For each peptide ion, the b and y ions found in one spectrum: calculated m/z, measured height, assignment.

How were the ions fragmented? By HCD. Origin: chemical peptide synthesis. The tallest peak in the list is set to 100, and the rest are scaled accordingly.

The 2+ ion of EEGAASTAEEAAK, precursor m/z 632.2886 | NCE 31
147.113: 6 <y1>
218.150: 9 <y2>
259.092: 17 <b2>
289.187: 17 <y3>
316.114: 12 <b3>
360.182: 1 <y7++>
387.151: 6 <b4>
418.230: 15 <y4>
458.188: 2 <b5>
547.272: 14 <y5>
618.309: 28 <y6>
717.305: 2 <b8>
719.357: 41 <y7>
806.389: 100 <y8>
877.426: 81 <y9>
948.463: 10 <y10>
1005.485: 59 <y11>
1134.527: 1 <y12>

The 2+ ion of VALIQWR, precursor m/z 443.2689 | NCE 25
171.113: 52 <b2>
175.119: 4 <y1>
284.197: 21 <b3>
301.674: 3 <y4++>
358.216: 13 <y5++>
361.198: 10 <y2>
393.735: 2 <y6++>
397.281: 2 <b4>
489.257: 57 <y3>
525.340: 1 <b5>
602.341: 62 <y4>
711.419: 1 <b6>
715.425: 100 <y5>
786.462: 49 <y6>

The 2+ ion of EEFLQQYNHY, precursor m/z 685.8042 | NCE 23
182.081: 5 <y1>
259.092: 50 <b2>
319.140: 17 <y2>
406.161: 43 <b3>
426.685: 12 <y6++>
433.183: 21 <y3>
483.227: 12 <y7++>
519.245: 12 <b4>
556.762: 36 <y8++>
596.246: 52 <y4>
647.304: 7 <b5>
724.305: 73 <y5>
775.362: 10 <b6>
852.363: 100 <y6>
938.425: 5 <b7>
965.448: 62 <y7>
1112.516: 49 <y8>

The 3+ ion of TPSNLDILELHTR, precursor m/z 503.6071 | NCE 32
175.119: 72 <y1>
199.108: 94 <b2>
207.116: 21 <y3++>
263.658: 10 <y4++>
276.167: 26 <y2>
286.140: 12 <b3>
384.722: 11 <y6++>
400.183: 19 <b4>
413.226: 54 <y3>
513.267: 17 <b5>
526.310: 77 <y4>
612.341: 10 <y10++>
617.327: 10 <b11++>
628.294: 77 <b6>
655.352: 100 <y5>
655.857: 14 <y11++>
704.383: 16 <y12++>
741.378: 56 <b7>
768.436: 57 <y6>
854.462: 19 <b8>
881.520: 19 <y7>
983.504: 15 <b9>
996.547: 25 <y8>
1109.631: 7 <y9>
1223.674: 7 <y10>